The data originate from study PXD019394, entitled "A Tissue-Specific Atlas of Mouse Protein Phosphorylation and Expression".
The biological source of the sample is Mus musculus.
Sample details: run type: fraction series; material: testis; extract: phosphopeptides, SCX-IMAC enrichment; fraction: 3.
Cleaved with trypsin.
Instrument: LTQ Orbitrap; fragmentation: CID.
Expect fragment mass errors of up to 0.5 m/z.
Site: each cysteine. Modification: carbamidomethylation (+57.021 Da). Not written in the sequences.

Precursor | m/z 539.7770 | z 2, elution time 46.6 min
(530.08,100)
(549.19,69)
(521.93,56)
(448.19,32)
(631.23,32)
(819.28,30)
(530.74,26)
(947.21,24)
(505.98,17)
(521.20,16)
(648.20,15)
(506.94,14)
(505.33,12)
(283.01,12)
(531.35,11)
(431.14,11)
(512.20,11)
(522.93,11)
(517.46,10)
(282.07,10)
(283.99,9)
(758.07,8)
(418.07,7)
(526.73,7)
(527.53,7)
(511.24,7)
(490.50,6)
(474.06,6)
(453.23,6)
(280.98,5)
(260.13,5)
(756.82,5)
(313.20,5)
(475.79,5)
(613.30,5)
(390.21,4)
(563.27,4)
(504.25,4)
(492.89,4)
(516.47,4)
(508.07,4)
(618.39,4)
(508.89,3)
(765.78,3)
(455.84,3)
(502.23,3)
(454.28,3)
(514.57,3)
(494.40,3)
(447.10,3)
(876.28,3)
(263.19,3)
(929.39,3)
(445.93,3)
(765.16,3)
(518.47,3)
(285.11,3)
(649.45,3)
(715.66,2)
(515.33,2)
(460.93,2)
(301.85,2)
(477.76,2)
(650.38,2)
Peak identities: y3 +GAL 260.13, y5 +GM 448.19, y6 +T 549.19, y7 +V 648.20, b4 431.14, b5 +V 530.08, b6 +T 631.23, b8 +GM 819.28, b9 +G 876.28, b10 +A 947.21, b5-18 512.20, b6-18 613.30, b10-18 929.39, prec-18^2 530.74
Putative IDs:
  LTSEVTGMGAL (confidence 0.99)
Elemental formula: C45H79N11O17S | Precursor mass error: +1.7 ppm | Matched intensity: 52% | Backbone bonds with an ion: 6 of 10 | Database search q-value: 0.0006 | Organism: Mus musculus